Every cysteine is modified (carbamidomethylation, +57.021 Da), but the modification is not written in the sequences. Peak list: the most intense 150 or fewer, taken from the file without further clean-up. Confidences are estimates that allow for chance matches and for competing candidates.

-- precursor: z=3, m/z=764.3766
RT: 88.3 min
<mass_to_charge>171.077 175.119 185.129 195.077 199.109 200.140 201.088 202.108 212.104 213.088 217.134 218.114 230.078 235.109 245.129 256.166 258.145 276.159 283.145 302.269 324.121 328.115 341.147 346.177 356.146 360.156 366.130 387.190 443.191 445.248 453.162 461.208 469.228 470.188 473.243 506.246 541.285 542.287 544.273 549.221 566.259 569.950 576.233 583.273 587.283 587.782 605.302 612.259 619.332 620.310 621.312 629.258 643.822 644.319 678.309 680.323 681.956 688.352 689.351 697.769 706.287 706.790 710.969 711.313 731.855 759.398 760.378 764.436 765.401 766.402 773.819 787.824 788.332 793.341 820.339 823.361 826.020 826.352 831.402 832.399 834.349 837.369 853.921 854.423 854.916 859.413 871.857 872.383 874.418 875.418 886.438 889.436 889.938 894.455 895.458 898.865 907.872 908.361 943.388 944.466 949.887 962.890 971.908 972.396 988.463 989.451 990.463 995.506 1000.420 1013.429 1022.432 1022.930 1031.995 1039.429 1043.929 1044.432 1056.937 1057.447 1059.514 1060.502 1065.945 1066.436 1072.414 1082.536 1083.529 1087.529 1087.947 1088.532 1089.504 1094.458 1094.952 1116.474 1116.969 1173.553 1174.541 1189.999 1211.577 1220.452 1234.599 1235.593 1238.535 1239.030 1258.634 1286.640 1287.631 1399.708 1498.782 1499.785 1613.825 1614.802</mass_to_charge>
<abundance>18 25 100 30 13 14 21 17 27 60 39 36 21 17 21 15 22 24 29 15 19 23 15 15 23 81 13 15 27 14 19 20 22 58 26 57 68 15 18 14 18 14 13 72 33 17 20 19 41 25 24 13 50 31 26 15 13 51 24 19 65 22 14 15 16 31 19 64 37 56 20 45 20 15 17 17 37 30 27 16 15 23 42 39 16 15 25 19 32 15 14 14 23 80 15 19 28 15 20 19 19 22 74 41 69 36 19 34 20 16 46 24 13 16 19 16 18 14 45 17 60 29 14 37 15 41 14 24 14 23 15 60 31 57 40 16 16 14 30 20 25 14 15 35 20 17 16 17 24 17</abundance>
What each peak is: 218.114 = y2, 678.309 = y6, 793.341 = y7, 235.109 = b2, 605.302 = b5, 831.402 = b7, 944.466 = b8, 1059.514 = b9, 1173.553 = b10, 587.283 = b10++, 1286.640 = b11, 643.822 = b11++, 1399.708 = b12, 1498.782 = b13, 1613.825 = b14, 201.088 = y2-NH3, 988.463 = y9-NH3, 473.243 = b4-NH3, 587.782 = b10++ M+1, 644.319 = b11++ M+1, 832.399 = b7 M+1, 1499.785 = b13 M+1
Peptide call: AYVRDPELDNLLVDPDFTAQ (confidence 99%)
PTMs: none
Formula: C102H155N25O35
Share of listed intensity explained: 16%
Cleavages seen: 11 of 19
Protein match: 6-phosphogluconate dehydrogenase, decarboxylating (Esi_0159_0020, D7FLC9)
Position in protein: 389-408
Observed mass: 2290.108 Da

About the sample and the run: The biological source of the sample is Ectocarpus siliculosus. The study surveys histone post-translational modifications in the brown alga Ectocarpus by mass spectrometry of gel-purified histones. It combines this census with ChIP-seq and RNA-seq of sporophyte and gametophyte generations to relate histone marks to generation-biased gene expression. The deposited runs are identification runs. Sample details: strain: Ec32; material: histones from isolated nuclei; extract: acid-extracted histones, SDS-PAGE gel band, protease digest. The peptides come from proteins digested with trypsin. Instrument and fragmentation method: Q Exactive HF-X, HCD.